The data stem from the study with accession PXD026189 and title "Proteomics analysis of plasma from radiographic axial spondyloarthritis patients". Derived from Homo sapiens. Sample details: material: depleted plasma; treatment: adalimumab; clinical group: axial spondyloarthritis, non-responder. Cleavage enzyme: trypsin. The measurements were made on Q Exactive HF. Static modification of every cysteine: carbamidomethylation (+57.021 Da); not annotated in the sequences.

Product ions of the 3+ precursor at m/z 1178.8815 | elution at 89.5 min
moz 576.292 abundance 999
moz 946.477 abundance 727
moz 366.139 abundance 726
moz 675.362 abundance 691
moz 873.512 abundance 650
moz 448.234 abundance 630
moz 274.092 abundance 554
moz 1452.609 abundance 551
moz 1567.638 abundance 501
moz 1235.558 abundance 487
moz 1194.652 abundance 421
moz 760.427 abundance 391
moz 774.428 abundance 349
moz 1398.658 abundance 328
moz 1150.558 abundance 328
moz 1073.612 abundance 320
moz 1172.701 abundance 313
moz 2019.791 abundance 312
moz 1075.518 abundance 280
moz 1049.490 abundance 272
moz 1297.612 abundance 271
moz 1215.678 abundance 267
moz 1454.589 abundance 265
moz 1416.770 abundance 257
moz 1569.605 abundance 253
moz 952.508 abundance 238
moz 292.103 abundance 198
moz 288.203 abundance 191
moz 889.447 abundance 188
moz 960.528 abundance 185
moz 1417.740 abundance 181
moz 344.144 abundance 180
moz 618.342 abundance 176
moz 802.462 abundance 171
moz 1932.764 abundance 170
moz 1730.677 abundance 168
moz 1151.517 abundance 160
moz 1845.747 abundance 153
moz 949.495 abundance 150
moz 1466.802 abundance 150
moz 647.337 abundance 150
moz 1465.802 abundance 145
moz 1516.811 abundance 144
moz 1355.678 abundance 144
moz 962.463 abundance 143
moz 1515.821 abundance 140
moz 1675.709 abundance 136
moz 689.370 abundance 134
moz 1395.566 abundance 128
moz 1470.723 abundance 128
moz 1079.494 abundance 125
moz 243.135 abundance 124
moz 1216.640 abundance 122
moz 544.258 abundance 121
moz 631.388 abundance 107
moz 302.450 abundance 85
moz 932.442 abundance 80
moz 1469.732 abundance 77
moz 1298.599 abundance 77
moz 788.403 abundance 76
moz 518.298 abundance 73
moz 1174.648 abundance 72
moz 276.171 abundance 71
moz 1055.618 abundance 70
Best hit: IEFKELISLVEDVSSNYDGCCEGDVVQCIR as its M+1 isotope (prob. 55%); IEFKELISLVEDVSSN[Deamidated]YDGCCEGDVVQCIR (prob. 35%)
Either deamidation, or the instrument picked a heavier isotope.
Observed mass: 3533.623 Da (M+1 peak)
Fragment ions, assuming the first: 288.20 -> y(2), 448.23 -> y(3), 576.29 -> y(4), 675.36 -> y(5), 774.43 -> y(6), 889.45 -> y(7), 946.48 -> y(8), 1075.52 -> y(9), 1235.56 -> y(10), 1395.57 -> y(11), 1452.61 -> y(12), 1567.64 -> y(13), 1730.68 -> y(14), 243.14 -> b(2), 518.30 -> b(4), 647.34 -> b(5), 760.43 -> b(6), 873.51 -> b(7), 960.53 -> b(8), 1073.61 -> b(9), 1172.70 -> b(10), 1416.77 -> b(12), 1515.82 -> b(13), 1055.62 -> b(9)-H2O, 276.17 -> internal-FK, 344.14 -> internal-VED, 1516.81 -> b(13)+i